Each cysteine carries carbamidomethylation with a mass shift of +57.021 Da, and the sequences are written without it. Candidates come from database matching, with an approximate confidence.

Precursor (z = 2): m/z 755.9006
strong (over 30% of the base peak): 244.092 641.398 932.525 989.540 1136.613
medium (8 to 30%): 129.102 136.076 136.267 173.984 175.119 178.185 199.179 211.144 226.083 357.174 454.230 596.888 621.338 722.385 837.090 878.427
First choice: SSSIFGPLTGFLER
How sure: probable
Theoretical neutral mass: 1509.7827 Da
Intensity explained: 67%
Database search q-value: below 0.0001
Source protein: UPF0674 endoplasmic reticulum membrane protein YNR021W (YNR021W, P53723)
Residues: 2-15
Protein's organism: Saccharomyces cerevisiae
Residues whose order the peaks leave open: S1-I4, P7-L8, G10-E13
Labelled peaks:
mz,ion
989.540,y9
1136.613,y10
932.525,y8
244.092,b3-H2O
722.385,y6
621.338,y5
175.119,y1
211.144,int. PL
357.174,b4-H2O

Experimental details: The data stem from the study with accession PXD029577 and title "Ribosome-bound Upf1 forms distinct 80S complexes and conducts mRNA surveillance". Species: Saccharomyces cerevisiae. Recorded for this sample: method: Orbitrap Fusion Lumos, C-terminal FLAG tag dataset. The protease here was trypsin.